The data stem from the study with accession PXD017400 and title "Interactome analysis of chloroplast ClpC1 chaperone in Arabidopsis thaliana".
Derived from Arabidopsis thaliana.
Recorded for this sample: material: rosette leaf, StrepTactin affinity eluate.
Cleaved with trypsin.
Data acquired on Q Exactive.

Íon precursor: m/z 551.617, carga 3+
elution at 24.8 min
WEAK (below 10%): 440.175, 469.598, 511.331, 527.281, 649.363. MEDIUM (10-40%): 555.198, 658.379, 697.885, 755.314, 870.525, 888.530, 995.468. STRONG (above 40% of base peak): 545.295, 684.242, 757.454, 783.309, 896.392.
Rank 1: C[Propionamide]HQDEVLVLPETAK - 0.70 / another sequence or form - 0.30
Peaks accounted for: 783.309 -> b6, 545.295 -> y5, 684.242 -> b5, 896.392 -> b7, 757.454 -> y7, 658.379 -> y6, 870.525 -> y8, 995.468 -> b8, 555.198 -> b4, 755.314 -> a6, 527.281 -> y5-H2O, 440.175 -> b3